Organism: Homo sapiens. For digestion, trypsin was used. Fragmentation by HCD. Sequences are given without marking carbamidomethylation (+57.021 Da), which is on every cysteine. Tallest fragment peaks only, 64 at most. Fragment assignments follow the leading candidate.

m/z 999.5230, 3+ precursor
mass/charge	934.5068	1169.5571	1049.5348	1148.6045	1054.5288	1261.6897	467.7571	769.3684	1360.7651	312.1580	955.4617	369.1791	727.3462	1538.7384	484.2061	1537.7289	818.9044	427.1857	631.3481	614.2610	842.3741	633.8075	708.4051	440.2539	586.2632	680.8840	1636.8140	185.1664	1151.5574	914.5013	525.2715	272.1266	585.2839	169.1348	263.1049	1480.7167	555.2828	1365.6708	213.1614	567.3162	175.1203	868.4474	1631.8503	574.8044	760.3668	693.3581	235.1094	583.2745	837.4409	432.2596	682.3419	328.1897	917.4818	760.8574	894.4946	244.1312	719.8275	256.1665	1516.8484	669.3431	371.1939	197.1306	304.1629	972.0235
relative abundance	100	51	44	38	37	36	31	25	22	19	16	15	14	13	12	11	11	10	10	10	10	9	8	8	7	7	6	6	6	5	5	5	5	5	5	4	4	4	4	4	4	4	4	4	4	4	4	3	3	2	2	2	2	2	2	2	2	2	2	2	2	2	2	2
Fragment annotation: 934.5068: y7, 1169.5571: b10, 1049.5348: y8, 1148.6045: y9, 1054.5288: b9, 1261.6897: y10, 467.7571: y7^2+, 769.3684: b14^2+, 1360.7651: y11, 312.1580: int VDP, 955.4617: b8, 369.1791: int PVDG, 727.3462: b6, 1538.7384: b14 iso1, 1537.7289: b14, 818.9044: b15^2+, 427.1857: int DPVD, 631.3481: y10^2+, 614.2610: b5, 842.3741: b7, 633.8075: b11^2+, 708.4051: y5, 586.2632: a5, 680.8840: y11^2+, 1636.8140: b15, 185.1664: int LV-CO, 1151.5574: b10-H2O, 914.5013: y16^2+, 525.2715: y8^2+, 272.1266: int VDG, 585.2839: b10^2+, 169.1348: int PV-CO, 263.1049: b2, 1480.7167: b13, 1365.6708: b12, 213.1614: int LV, 567.3162: int PVDGVV, 175.1203: y1, 574.8044: y9^2+, 760.3668: b14-H2O^2+, 235.1094: a2, 432.2596: y3, 328.1897: int DLV, 917.4818: y7-NH3, 256.1665: int GVV, 1516.8484: y13, 371.1939: int VDGV, 197.1306: int PV, 304.1629: y2, 972.0235: y17^2+
Sequence: DFVDHIDLVDPVDGVVLVDPEYLKER
Estimated probability: 99%
Elemental formula: C136H210N32O44; Error: +9.8 ppm; Source protein: Beta-arrestin-1 (ARRB1, P49407); Location: 26-51; Organism: Homo sapiens; Observed mass: 2995.547 Da; Order not shown by the fragments: D1-F2, V3-H5, P20-E21, Y22-L23